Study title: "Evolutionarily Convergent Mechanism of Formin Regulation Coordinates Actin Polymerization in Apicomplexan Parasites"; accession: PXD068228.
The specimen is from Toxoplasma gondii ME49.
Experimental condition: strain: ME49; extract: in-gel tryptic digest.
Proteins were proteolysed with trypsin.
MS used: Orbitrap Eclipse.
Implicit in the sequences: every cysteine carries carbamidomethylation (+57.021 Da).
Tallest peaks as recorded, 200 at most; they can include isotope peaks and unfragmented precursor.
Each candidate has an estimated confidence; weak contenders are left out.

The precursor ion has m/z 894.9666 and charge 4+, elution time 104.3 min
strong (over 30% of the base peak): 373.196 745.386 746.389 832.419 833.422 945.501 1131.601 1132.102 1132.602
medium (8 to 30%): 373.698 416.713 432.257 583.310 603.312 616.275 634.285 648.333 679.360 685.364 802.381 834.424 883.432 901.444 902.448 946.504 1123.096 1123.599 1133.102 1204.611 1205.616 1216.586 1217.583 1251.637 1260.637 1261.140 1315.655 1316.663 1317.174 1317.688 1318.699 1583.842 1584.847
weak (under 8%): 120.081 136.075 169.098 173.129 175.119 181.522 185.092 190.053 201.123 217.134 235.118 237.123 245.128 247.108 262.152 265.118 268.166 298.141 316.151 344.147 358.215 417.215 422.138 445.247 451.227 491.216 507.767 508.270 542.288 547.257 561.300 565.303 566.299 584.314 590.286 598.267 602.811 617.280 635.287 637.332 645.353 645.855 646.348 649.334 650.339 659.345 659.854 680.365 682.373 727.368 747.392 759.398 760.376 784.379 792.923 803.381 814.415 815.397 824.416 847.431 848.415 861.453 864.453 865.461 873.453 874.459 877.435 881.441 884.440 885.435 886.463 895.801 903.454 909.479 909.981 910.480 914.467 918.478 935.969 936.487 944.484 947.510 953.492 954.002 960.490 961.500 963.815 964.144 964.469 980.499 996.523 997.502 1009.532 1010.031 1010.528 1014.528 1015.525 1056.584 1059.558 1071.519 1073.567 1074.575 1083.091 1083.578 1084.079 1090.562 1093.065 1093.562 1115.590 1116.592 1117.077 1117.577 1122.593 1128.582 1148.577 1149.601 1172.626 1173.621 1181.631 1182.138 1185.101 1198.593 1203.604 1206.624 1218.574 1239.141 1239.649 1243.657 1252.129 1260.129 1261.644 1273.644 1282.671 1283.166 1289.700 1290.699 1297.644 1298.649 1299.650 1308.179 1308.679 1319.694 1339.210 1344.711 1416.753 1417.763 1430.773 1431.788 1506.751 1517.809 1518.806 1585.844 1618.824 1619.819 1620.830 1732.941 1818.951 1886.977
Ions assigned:
y1 +R 175.119
y2 +S 262.152
y4 +GL 432.257
y5 +E 561.300
y6 +S 648.333
y7 +P 745.386
y7^2 373.196
y8 +S 832.419
y8^2 416.713
y9 +L 945.501
y12 +GGL 1172.626
y13 +A 1243.657
y14 +T 1344.711
y17 +PAA 1583.842
y19^2 +PH 909.479
y21^2 +LS 1009.532
y23^2 +PF 1131.601
b2 +YT 265.118
b6 547.257
b7 +S 634.285
b9 +PA 802.381
b10 +V 901.444
b11 +L 1014.528
b13 +SD 1216.586
b14 +V 1315.655
b20^2 997.502
b23^2 +PAA 1117.077
b27^2 1260.129
b28^2 +L 1316.663
y2-17 245.128
y7-18 727.368
y8-18 814.415
y8-17 815.397
y20-18 1886.977
y20-17^2 944.484
y23-18^2 1122.593
y23-17^2 1123.096
y26-17^2 1273.644
b2-18 247.108
b7-18 616.275
b10-18 883.432
b11-18 996.523
b14-18 1297.644
a2 237.123
a10 873.453
int. PA 169.098
int. LS-28 173.129
int. SP 185.092
int. LS 201.123
int. PH 235.118
int. PAV 268.166
int. LSD-18 298.141
int. LSD 316.151
int. PFL 358.215
int. PFLS 445.247
int. PAVLSD 583.310
int. PFLSPH 679.360
Imm-F 120.081
Imm-Y 136.075
y7^2 isotope 373.698
y8^2 isotope 417.215
int. PAVLSD isotope 584.314
b7-18 isotope 617.280
b7 isotope 635.287
y6 isotope 649.334
y6 2nd isotope 650.339
int. PFLSPH isotope 680.365
y7 isotope 746.389
y7 2nd isotope 747.392
b9 isotope 803.381
y8 isotope 833.422
y8 2nd isotope 834.424
a10 isotope 874.459
b10-18 isotope 884.440
b10 isotope 902.448
b10 2nd isotope 903.454
y19^2 isotope 909.981
y19^2 2nd isotope 910.480
y9 isotope 946.504
y9 2nd isotope 947.510
y21^2 isotope 1010.031
y21^2 2nd isotope 1010.528
b11 isotope 1015.525
b23^2 isotope 1117.577
y23-17^2 isotope 1123.599
y23^2 isotope 1132.102
y23^2 2nd isotope 1132.602
y23^2 3rd isotope 1133.102
y12 isotope 1173.621
b13 isotope 1217.583
b14-18 isotope 1298.649
b14-18 2nd isotope 1299.650
b28^2 isotope 1317.174
y17 isotope 1584.847
y17 2nd isotope 1585.844
Assignment: YTAGPGSPAVLSDVPFLSPHPAATAGGLLSPSEGLSR
Posterior probability: 0.98
Modified residues: none
Calculated monoisotopic mass: 3575.8260 Da
Precursor error: +3.2 ppm
Matched intensity: 70%
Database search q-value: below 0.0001
Source protein: C3H1-type domain-containing protein (TGME49_308870, A0A125YG75)
Position in protein: 379-415
Organism: Toxoplasma gondii
Precursor neutral mass: 3575.837 Da
Residues whose order the peaks leave open: Y1-T2, A3-G6, P8-A9, S12-D13, P15-F16, L17-S18, P19-H20, P21-A23, G34-L35